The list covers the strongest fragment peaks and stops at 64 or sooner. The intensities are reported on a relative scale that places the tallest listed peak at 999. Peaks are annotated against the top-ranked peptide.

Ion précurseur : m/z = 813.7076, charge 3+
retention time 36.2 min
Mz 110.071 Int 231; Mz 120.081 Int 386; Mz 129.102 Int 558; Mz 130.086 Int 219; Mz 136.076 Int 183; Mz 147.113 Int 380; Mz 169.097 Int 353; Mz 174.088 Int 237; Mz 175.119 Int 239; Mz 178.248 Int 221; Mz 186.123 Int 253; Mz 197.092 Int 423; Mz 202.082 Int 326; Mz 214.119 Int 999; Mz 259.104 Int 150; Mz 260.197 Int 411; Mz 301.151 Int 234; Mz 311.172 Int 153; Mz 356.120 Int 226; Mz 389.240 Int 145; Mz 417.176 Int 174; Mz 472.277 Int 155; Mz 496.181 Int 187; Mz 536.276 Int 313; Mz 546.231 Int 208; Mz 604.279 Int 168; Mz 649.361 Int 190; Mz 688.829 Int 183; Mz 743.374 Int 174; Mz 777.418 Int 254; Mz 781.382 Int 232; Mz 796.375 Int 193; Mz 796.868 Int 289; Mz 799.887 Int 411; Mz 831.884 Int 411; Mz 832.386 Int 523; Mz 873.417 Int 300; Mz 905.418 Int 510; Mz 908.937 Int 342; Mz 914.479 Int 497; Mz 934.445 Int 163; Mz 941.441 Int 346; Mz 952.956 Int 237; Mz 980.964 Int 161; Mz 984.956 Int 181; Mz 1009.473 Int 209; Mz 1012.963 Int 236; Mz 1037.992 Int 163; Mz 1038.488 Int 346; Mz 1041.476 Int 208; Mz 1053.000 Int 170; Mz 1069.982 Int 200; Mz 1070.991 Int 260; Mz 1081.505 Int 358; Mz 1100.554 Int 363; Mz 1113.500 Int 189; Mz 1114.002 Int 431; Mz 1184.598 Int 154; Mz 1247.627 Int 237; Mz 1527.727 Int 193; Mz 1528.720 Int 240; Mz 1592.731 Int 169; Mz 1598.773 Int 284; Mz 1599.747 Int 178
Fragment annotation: 147.11 [y1], 260.20 [y2], 389.24 [y3], 536.28 [y4], 649.36 [y5], 777.42 [y6], 914.48 [y7], 1100.55 [y8], 831.88 [y13 2+], 905.42 [y14 2+], 1012.96 [y17 2+], 1041.48 [y18 2+], 1069.98 [y19 2+], 1113.50 [y20 2+], 214.12 [b2], 301.15 [b3], 129.10 [y1-H2O], 130.09 [y1-NH3], 472.28 [y4-CH4SO], 1527.73 [y12-CH4SO], 1598.77 [y13-CH4SO], 799.89 [y13-CH4SO 2+], 873.42 [y14-CH4SO 2+], 980.96 [y17-CH4SO 2+], 1009.47 [y18-CH4SO 2+], 1037.99 [y19-CH4SO 2+], 1081.51 [y20-CH4SO 2+], 197.09 [b2-NH3], 186.12 [a2], 174.09 [internal-NS-CO], 202.08 [internal-NS], 259.10 [internal-NSG], 110.07 [Imm-H], 120.08 [Imm-F], 832.39 [y13 2+ isotope], 1038.49 [y19-CH4SO 2+ isotope], 1114.00 [y20 2+ isotope], 1528.72 [y12-CH4SO isotope]
Ranked matches:
- VNSGGGSAFASEQM[Oxidation]WHQIM[Oxidation]ELK (confident)
Modified residues: oxidation on M14 and oxidation on M19 | Chemical formula: C104H159N29O35S2 | Precursor neutral mass: 2438.101 Da | Order not shown by the fragments: V1-N2, G6-A8, A10-M14

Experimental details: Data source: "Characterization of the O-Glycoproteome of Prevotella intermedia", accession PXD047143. Sample species: Prevotella intermedia ATCC 25611 = DSM 20706. Conditions of this sample: strain: ATCC 25611. Protease used: trypsin. What were the spectra measured on? Orbitrap Fusion Lumos.